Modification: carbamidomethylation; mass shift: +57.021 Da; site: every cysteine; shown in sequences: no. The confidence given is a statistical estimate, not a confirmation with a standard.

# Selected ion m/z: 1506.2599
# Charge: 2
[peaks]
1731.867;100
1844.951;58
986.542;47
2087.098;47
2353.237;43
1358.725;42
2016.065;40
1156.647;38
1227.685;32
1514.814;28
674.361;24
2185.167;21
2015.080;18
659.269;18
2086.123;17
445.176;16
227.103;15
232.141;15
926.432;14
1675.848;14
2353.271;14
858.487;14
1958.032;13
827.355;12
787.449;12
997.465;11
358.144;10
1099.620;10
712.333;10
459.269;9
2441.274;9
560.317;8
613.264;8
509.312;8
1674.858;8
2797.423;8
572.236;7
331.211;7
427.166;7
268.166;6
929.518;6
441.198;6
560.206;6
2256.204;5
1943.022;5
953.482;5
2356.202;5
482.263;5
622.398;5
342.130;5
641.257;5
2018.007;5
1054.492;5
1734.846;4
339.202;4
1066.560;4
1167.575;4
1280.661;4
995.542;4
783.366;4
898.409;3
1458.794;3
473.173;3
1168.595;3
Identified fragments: int. PE (227.103); y2 (232.141); int. PAV (268.166); y3 (331.211); int. PAVA (339.202); int. DPE (342.130); int. PEM (358.144); b4 (441.198); int. PEMS (445.176); y5 (459.269); int. DPEM (473.173); int. PAVAGL (509.312); y6 (560.317); b5 (572.236); int. PEMSPA (613.264); b6-H2O (641.257); b6 (659.269); y7 (674.361); y8 (787.449); b8 (827.355); y9 (858.487); b9 (926.432); y10 (929.518); y11 (986.542); b10 (997.465); b11 (1054.492); y12 (1099.620); y13 (1156.647); b12 (1167.575); y14 (1227.685); b13 (1280.661); y15 (1358.725); y17 (1514.814); y18 (1674.858); y18 iso1 (1675.848); y19 (1731.867); y20 (1844.951); y21 (1958.032); y24 (2185.167); y25 (2256.204); y26 (2353.237); y30 (2797.423)
Putative IDs:
1. VDPEMSPAVAGLLGCGVMAGIGAAINTGAVGR: near certain
Mods: only the fixed ones
Chemical formula: C127H215N37O41S3
Monoisotopic mass: 3010.5038 Da
Share of listed intensity explained: 76%
Bonds covered: 26 of 31
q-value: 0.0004
Source protein: S-(Hydroxymethyl)mycothiol dehydrogenase (SRIMR7_27450, A0ABY3Z6Y7)
Residues: 148-179
Measured neutral mass: 3010.505 Da
Order not fixed by the main ion series: V1-D2, P3-E4, G16-V17, G28-A29, G31-R32

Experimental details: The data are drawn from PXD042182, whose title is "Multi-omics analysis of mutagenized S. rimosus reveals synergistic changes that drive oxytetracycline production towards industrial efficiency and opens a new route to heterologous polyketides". The sample originates from Streptomyces rimosus subsp. rimosus. Experimental condition: material: cells. The digesting enzyme was trypsin. The peptides were measured on Q Exactive HF. Processing: isotope clusters collapsed and converted to charge 1; other peaks left as measured.